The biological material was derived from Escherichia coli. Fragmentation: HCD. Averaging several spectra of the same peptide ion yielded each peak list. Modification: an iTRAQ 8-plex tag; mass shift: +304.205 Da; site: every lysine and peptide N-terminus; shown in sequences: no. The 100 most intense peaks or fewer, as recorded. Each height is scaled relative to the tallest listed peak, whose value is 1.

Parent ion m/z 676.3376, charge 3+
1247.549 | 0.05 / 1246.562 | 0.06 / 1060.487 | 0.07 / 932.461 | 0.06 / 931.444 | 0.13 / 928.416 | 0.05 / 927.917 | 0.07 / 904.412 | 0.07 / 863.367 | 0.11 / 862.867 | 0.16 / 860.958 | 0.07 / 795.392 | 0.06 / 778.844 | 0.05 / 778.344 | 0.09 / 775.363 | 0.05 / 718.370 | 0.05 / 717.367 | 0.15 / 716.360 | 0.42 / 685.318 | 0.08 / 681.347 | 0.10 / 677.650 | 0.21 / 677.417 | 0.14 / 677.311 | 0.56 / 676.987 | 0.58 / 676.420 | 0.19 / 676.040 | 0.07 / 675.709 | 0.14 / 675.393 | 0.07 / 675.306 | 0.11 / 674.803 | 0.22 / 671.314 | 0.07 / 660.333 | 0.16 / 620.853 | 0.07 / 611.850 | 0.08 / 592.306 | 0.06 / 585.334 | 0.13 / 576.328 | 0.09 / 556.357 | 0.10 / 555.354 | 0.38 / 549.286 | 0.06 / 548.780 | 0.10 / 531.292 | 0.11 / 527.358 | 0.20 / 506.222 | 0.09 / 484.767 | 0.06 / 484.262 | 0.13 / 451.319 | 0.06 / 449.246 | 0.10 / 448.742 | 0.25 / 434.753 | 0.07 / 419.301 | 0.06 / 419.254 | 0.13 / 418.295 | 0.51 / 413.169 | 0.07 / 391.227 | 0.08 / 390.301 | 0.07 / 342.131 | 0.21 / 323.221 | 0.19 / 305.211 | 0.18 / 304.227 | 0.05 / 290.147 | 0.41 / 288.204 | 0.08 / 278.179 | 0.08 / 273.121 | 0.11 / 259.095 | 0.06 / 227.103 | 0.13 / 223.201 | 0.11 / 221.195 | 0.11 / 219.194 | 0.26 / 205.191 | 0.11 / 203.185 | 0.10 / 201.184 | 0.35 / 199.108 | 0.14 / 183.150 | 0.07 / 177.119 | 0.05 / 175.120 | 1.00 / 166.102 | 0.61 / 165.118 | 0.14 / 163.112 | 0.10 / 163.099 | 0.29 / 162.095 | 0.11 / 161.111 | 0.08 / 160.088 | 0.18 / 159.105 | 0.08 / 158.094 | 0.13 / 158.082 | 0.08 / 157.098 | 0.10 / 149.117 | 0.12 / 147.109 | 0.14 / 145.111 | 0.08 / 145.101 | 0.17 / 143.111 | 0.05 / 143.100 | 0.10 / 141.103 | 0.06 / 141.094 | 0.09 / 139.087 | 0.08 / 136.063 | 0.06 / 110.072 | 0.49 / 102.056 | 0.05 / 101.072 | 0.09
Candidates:
* LHPEDAESQPLTDDR (99%)
Modified residues: only the fixed ones | Theoretical neutral mass: 2025.9910 Da | Bonds covered: 11 of 14 | Residues the ladder does not order: P3-E4, P10-L11, T12-D13
Fragment annotation: 101.072 immonium Q; 102.056 immonium E; 110.072 immonium H; 158.094 y1-NH3; 175.120 y1; 199.108 PE-CO internal; 227.103 PE internal; 273.121 y2-NH3; 278.179 b2++; 290.147 y2; 305.211 whole tag; 342.131 PED internal; 390.301 a1; 391.227 b4++; 413.169 PEDA internal; 418.295 b1; 419.301 b1 iso1; 448.742 b5++; 449.246 b5++ iso1; 484.262 b6++; 484.767 b6++ iso1; 506.222 y4; 527.358 a2; 548.780 b7++; 549.286 b7++ iso1; 555.354 b2; 556.357 b2 iso1; 592.306 b8++; 716.360 y6; 717.367 y6 iso1; 718.370 y6 iso2; 931.444 y8; 932.461 y8 iso1; 1060.487 y9; 1246.562 y11; 1247.549 y11 iso1